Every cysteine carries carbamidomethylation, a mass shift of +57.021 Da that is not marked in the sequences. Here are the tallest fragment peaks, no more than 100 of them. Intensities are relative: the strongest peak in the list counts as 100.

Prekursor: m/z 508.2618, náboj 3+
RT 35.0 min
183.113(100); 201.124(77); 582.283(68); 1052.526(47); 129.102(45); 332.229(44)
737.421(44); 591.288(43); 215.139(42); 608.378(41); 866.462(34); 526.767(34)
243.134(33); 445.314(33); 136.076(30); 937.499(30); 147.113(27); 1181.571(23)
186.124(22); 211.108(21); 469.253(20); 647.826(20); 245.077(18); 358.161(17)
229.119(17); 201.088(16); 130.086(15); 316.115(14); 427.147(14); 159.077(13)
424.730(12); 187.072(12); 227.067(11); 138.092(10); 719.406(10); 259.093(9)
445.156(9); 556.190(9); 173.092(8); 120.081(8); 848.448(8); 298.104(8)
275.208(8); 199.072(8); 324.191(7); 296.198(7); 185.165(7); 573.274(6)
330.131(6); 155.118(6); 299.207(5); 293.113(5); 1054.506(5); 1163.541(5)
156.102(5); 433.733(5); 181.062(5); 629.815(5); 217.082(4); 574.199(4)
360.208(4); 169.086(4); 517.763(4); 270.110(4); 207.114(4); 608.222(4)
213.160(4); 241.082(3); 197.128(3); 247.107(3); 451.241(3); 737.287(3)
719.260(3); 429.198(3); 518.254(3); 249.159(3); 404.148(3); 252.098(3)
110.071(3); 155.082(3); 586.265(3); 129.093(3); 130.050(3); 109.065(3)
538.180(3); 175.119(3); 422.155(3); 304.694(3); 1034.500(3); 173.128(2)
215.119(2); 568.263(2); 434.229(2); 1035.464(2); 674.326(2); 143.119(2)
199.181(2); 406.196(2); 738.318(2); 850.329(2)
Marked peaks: [(129.102, "y1-H2O"), (130.086, "y1-NH3"), (136.076, "immonium Y"), (147.113, "y1"), (159.077, "internal DA-CO"), (173.092, "internal AE-CO"), (185.165, "internal VI-CO"), (186.124, "internal GK"), (187.072, "internal DA"), (201.088, "internal AE"), (201.124, "a2"), (211.108, "b2-H2O"), (213.160, "internal VI"), (215.139, "internal IE-CO"), (217.082, "internal ED-CO"), (227.067, "internal ED-H2O"), (229.119, "b2"), (241.082, "internal EE-H2O"), (243.134, "internal IE"), (245.077, "internal ED"), (259.093, "internal EE"), (275.208, "y2"), (293.113, "internal EY"), (298.104, "internal EDA-H2O"), (299.207, "internal LGK"), (304.694, "y5(2+)"), (316.115, "internal EDA"), (324.191, "b3-H2O"), (330.131, "internal AEE"), (332.229, "y3"), (358.161, "internal IED"), (360.208, "y6-H2O(2+)"), (404.148, "internal EEY-H2O"), (406.196, "internal EYL"), (422.155, "internal EEY"), (424.730, "y7-H2O(2+)"), (429.198, "internal IEDA"), (433.733, "y7(2+)"), (445.156, "internal EDAE"), (445.314, "y4"), (469.253, "y8(2+)"), (517.763, "y9-H2O(2+)"), (518.254, "y9-NH3(2+)"), (526.767, "y9(2+)"), (568.263, "b5-H2O"), (582.283, "y10-H2O(2+)"), (591.288, "y10(2+)"), (608.378, "y5"), (647.826, "y11(2+)"), (719.406, "y6-H2O"), (737.421, "y6"), (848.448, "y7-H2O"), (866.462, "y7"), (937.499, "y8"), (1052.526, "y9"), (1181.571, "y10")]
Ranking:
#1 EVIEDAEEYLGKK	near certain, 99%
Elemental formula: C67H107N15O25
Theoretical neutral mass: 1521.7563 Da
Intensity explained: 79%
Bonds covered: 11 of 12
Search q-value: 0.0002
From protein: Glycolate oxidase, subunit GlcD (ANACAC_01353, B0MCR1)
Neutral mass: 1521.764 Da
Stretches of unproven order: E1-V2

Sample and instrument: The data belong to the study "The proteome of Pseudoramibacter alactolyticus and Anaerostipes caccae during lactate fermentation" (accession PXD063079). The study covers Anaerostipes caccae and Pseudoramibacter alactolyticus. Recorded for this sample: material: cells; time: mid-exponential phase. Proteolysis: trypsin. Fragmentation: HCD; instrument: Q Exactive.